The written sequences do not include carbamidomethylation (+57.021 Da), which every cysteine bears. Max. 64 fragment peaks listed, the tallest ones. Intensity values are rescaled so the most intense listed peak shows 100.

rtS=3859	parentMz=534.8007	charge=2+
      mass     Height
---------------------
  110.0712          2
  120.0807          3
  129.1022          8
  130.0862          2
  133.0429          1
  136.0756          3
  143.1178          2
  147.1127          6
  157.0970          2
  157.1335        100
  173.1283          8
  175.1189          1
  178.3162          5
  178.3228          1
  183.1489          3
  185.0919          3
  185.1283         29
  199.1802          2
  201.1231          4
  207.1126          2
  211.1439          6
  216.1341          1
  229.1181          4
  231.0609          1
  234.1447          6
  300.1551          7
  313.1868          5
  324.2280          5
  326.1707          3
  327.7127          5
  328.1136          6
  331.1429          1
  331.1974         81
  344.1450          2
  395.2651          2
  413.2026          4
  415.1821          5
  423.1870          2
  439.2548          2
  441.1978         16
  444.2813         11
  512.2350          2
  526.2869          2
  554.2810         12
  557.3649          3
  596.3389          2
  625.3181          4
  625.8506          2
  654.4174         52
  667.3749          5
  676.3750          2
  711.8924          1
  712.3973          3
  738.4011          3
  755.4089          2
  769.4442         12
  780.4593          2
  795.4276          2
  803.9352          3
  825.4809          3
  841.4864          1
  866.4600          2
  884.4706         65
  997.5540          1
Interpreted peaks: 147.1127 -> y1, 234.1447 -> y2, 331.1974 -> y3, 444.2813 -> y4, 557.3649 -> y5, 654.4174 -> y6, 327.7127 -> y6(2+), 769.4442 -> y7, 884.4706 -> y8, 997.5540 -> y9, 185.1283 -> b2, 300.1551 -> b3, 415.1821 -> b4, 512.2350 -> b5, 625.3181 -> b6, 738.4011 -> b7, 129.1022 -> y1-H2O, 130.0862 -> y1-NH3, 216.1341 -> y2-H2O, 313.1868 -> y3-H2O, 866.4600 -> y8-H2O, 157.1335 -> a2, 526.2869 -> prec-NH3(2+), 157.0970 -> int. PS-CO, 183.1489 -> int. PL-CO, 185.0919 -> int. PS, 201.1231 -> int. ID-CO, 211.1439 -> int. PL, 229.1181 -> int. ID, 231.0609 -> int. DD, 324.2280 -> int. PLL, 326.1707 -> int. DPL, 328.1136 -> int. DDP, 344.1450 -> int. IDD, 439.2548 -> int. DPLL, 441.1978 -> int. IDDP
Candidate: AIDDPLLPSK
Confidence: secure
PTMs: none; Formula: C48H81N11O16; Theoretical neutral mass: 1067.5863 Da; Error: +0.5 ppm; Matched intensity: 86%; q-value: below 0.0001; Measured neutral mass: 1067.587 Da; Order not shown by the fragments: none

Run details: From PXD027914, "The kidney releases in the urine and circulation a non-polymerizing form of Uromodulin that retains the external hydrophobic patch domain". Experimental condition: organism: Homo sapiens; method: Orbitrap Fusion Lumos, trypsin digest, EThcD. Proteolysis was carried out with trypsin. Precursor fragmentation: HCD.